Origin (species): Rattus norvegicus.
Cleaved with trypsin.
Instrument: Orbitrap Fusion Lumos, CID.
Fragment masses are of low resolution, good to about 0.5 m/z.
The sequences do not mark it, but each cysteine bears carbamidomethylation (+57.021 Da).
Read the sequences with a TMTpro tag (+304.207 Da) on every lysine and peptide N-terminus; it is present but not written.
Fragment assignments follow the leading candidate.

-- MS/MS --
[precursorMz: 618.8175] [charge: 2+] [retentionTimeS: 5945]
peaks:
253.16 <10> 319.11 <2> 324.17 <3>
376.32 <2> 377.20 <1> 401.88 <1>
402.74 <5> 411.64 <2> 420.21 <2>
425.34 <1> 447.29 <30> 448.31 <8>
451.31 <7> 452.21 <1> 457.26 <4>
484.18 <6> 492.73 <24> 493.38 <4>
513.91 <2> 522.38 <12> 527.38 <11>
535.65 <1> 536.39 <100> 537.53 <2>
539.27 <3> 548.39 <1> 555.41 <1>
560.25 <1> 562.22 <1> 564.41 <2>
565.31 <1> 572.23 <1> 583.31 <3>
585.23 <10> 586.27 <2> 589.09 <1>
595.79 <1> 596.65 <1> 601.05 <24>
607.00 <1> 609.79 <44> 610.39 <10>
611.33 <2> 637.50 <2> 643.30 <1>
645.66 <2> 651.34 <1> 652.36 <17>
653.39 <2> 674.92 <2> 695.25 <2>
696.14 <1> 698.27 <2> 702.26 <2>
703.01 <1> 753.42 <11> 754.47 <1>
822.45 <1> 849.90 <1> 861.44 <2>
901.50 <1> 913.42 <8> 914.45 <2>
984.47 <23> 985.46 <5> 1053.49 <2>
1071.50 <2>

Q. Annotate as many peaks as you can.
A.
y2: 253.16
y3: 324.17
y4: 484.18
y5: 585.23
y6: 698.27
b1: 376.32
b2: 539.27
b3: 652.36
b4: 753.42
b5: 913.42
b6: 984.47
parent-H2O^2: 609.79
y5 iso1: 586.27
b3 iso1: 653.39
b4 iso1: 754.47
b5 iso1: 914.45
b6 iso1: 985.46

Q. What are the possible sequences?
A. AYITCASF - 0.99